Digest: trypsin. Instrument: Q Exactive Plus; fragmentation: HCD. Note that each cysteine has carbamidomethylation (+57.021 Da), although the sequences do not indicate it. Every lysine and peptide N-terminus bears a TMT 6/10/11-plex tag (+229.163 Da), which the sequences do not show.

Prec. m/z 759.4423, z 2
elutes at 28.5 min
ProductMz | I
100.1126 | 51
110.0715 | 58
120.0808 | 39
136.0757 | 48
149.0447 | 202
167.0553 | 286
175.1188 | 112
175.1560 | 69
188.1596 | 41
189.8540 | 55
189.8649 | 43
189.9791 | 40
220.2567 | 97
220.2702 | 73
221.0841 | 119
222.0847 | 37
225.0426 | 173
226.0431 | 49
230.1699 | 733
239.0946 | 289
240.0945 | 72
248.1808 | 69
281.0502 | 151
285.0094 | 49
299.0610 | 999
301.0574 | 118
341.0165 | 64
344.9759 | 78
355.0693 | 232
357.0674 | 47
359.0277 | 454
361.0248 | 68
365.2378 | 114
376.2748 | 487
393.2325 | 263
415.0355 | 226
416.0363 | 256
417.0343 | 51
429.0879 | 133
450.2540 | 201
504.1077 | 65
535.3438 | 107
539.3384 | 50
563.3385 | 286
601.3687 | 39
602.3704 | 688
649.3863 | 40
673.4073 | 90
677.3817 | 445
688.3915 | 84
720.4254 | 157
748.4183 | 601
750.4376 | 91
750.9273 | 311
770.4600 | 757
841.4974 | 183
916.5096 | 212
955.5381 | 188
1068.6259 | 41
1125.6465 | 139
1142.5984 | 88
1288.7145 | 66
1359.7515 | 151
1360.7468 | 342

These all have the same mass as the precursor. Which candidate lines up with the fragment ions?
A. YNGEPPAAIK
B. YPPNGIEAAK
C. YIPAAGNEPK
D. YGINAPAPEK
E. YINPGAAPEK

The peptide is YGINAPAPEK (D). In terms of matched b and y ions, the counts are 4 for A, 4 for B, 6 for C, 15 for D and 7 for E.

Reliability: 0.99
What each peak is:
* 376.2748 = y(1) +K
* 602.3704 = y(3) +PE
* 673.4073 = y(4) +A
* 770.4600 = y(5) +P
* 841.4974 = y(6) +A
* 955.5381 = y(7) +N
* 1068.6259 = y(8) +I
* 1125.6465 = y(9) +G
* 393.2325 = b(1) +Y
* 450.2540 = b(2) +G
* 563.3385 = b(3) +I
* 677.3817 = b(4) +N
* 748.4183 = b(5) +A
* 916.5096 = b(7) +PA
* 1142.5984 = b(9) +PE
* 365.2378 = a(1)
* 535.3438 = a(3)
* 649.3863 = a(4)
* 720.4254 = a(5)
* 750.4376 = p-18^2
* 750.9273 = p-17^2
* 136.0757 = immonium Y
* 230.1699 = cleaved tag